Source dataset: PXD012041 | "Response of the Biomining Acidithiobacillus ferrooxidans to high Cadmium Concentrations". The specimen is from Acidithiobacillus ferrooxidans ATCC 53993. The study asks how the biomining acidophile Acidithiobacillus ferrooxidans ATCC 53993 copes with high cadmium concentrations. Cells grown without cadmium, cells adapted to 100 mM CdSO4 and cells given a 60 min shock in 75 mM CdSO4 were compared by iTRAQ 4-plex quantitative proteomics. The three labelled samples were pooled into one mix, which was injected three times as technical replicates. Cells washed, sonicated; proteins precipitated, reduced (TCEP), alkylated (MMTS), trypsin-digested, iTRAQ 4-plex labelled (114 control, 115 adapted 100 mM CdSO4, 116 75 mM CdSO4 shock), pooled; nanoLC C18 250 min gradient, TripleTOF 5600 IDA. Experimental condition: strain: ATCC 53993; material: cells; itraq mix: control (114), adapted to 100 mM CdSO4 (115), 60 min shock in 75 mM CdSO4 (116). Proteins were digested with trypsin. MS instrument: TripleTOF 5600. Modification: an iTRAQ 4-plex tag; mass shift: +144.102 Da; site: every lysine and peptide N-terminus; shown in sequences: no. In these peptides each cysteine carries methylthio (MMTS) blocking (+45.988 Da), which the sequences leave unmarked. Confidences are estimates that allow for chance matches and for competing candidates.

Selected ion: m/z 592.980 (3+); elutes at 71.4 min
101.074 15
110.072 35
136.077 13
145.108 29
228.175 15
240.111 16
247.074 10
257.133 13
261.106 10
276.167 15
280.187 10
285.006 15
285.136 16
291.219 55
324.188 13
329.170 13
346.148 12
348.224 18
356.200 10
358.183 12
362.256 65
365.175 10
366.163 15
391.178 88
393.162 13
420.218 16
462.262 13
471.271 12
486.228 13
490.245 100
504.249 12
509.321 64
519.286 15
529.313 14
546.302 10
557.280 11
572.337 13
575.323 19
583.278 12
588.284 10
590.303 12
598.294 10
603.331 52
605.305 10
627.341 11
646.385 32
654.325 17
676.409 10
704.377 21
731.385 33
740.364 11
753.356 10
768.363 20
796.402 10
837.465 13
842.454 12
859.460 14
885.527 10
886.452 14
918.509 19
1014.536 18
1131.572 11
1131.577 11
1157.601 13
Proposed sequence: MDVLQQSNAHFAK
Certainty: 99%
Competing matches: none found
Protein: DUF465 domain-containing protein (DN052_00630, A0A2W1K4K7) | Protein positions: 19-31 | Taxon: Acidithiobacillus ferrooxidans | Order not shown by the fragments: M1-D2, S7-A9
Peaks accounted for: y(1) = 291.219; y(2) = 362.256; y(3) = 509.321; y(4) = 646.385; y(7) = 918.509; b(2) = 391.178; b(3) = 490.245; b(4) = 603.331; b(5) = 731.385; b(6) = 859.460; b(9) = 1131.572; y(9)-NH3 = 1157.601; a(3) = 462.262; int(HF) = 285.136; imm(H) = 110.072